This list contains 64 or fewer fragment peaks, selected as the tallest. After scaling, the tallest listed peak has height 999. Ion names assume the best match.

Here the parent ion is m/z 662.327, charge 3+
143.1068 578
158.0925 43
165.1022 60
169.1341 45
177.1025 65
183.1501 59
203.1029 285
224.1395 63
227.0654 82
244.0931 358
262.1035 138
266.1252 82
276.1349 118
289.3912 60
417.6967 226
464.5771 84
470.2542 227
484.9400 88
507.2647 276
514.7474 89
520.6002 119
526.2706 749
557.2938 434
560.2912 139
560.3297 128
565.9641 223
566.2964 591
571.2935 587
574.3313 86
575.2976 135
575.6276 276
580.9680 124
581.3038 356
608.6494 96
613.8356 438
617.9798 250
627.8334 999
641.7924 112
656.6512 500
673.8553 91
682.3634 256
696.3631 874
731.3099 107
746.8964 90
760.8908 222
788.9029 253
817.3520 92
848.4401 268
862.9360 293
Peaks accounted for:
y2: 262.1035
y6: 731.3099
y14+++: 580.9680
b6++: 417.6967
b8++: 514.7474
b9++: 571.2935
b10++: 627.8334
b11++: 696.3631
b13++: 788.9029
y2-H2O: 244.0931
b2-H2O: 227.0654
b6-NH3: 817.3520
prec-NH3+++: 656.6512
ID: EDRRYNPPIIHQGFQD
Est. probability: 90%
Elemental formula: C87H129N27O27; Calculated mass: 1983.9551 Da; Explained intensity: 37%; Bonds covered: 8 of 15; Protein match: C-C motif chemokine 6 (Ccl6, P27784); Taxon: Mus musculus; Stretches of unproven order: E1-D2, R3-N6, Q12-G13, Q15-D16

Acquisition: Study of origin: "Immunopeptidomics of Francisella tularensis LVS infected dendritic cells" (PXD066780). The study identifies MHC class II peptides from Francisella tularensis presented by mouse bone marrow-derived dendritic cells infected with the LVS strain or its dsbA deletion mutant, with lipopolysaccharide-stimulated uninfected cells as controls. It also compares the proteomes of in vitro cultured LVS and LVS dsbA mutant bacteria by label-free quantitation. Proteolytic digestion was not part of the sample preparation. The mass spectrometer used for acquisition was Q Exactive.